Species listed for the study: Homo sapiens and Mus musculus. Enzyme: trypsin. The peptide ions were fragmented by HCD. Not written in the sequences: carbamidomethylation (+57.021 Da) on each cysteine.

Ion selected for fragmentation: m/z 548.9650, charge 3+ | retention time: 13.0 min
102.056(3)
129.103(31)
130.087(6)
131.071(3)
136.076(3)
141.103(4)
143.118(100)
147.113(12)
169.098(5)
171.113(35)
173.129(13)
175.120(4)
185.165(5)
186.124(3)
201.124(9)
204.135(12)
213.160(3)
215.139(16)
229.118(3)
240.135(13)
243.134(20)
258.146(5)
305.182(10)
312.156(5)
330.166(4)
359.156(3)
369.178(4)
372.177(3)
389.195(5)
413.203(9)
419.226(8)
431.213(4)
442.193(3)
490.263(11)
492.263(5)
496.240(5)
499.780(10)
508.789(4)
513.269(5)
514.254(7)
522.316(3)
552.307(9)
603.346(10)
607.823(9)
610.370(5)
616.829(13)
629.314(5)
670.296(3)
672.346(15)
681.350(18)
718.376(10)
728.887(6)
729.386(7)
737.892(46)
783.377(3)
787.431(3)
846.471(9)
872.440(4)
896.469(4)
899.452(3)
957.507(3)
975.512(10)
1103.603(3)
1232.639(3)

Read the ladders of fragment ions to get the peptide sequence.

Neutral precursor mass: 1643.873 Da, from m/z 548.9650 at charge 3+.

We read the y series from the C-terminus, starting from water plus a proton (19.018):
y1 147.113: +128.095 = K
y2 204.135: +57.022 = G
y3 305.182: +101.047 = T
y4 419.226: +114.044 = N
y5 490.263: +71.037 = A
y6 603.346: +113.083 = L/I
y7 718.376: +115.030 = D
y8 846.471: +128.095 = K
y9 975.512: +129.041 = E
y10 1103.603: +128.091 = K
y11 1232.639: +129.036 = E
MH+ - last y ion: 412.24 = a gap, left open

Partial sequence: [gap 412.24]EKEKDLANTGK. I and L are not distinguished.

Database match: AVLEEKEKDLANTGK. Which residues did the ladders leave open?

412.24: AVLE, 412.232 by calculation
Its calculated mass is 1643.873 Da, and the precursor gives 1643.873.

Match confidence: 99%
Assigned peaks: immonium E = 102.056, y(1)-H2O = 129.103, y(1)-NH3 = 130.087, a(2) = 143.118, y(1) = 147.113, b(2) = 171.113, int VL-CO = 185.165, y(2)-H2O = 186.124, int DL-CO = 201.124, y(2) = 204.135, int VL = 213.160, int LE-CO = 215.139, int DL = 229.118, int EK-H2O = 240.135, int LE = 243.134, int EK = 258.146, y(3) = 305.182, int LEE = 372.177, y(4) = 419.226, y(5) = 490.263, y(13)+++ = 492.263, y(10)++ = 552.307, y(6) = 603.346, y(11)-H2O++ = 607.823, y(11)++ = 616.829, y(12)-H2O++ = 672.346, y(12)++ = 681.350, y(7) = 718.376, y(13)-H2O++ = 728.887, y(13)-H2O++ M+1 = 729.386, y(13)++ = 737.892, y(14)++ = 787.431, y(8) = 846.471, y(9)-H2O = 957.507, y(9) = 975.512, y(10) = 1103.603, y(11) = 1232.639